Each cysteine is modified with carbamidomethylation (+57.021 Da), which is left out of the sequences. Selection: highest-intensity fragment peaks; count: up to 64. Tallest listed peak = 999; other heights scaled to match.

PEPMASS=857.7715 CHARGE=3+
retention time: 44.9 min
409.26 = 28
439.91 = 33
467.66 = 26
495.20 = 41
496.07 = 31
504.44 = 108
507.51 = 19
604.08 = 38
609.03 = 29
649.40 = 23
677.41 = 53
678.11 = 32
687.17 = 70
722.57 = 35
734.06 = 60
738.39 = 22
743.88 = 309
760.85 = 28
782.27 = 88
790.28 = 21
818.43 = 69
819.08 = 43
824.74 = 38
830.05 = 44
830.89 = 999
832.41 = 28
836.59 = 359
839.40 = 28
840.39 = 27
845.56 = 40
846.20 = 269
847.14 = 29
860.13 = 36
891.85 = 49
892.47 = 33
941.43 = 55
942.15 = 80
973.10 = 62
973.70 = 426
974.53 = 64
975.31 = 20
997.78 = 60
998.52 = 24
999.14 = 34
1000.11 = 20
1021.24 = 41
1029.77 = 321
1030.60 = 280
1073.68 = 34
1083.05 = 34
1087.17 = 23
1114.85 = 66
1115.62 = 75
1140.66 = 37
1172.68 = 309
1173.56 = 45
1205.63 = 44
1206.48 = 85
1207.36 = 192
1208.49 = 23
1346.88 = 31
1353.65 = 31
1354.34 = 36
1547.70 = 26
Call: QVDGIIYM[+15.9949]GNKITDELRAEFSR
Certainty: 99%
Formula: C111H179N31O37S; Mass error: +5.0 ppm; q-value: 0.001; Protein match: Catabolite control protein A (C8U37_109115, A0A2T5IKK2); Position in protein: 119-140; Neutral mass: 2570.293 Da; Order not shown by the fragments: Q1-V2, G4-I5, G9-D14, E15-E19, F20-R22
Fragment matches: y16^2 973.70; y17^2 1029.77; y19^3 743.88; y20^2 1172.68; y8^2 504.44; y20^3 782.27; y10-17 1206.48; y14^2 818.43; y15^2 891.85; y10-18 1205.63; y3 409.26

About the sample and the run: The sample is from Trichococcus patagoniensis. Conditions of this sample: strain: DSM 18806T; material: cells; treatment: growth at 0 °C; extract: French press lysate, in-gel tryptic digest; fraction: gel slice c. The protease used was trypsin. Fragmentation was carried out by CID, with LTQ Orbitrap as the instrument. Expect fragment mass errors of up to 0.5 m/z.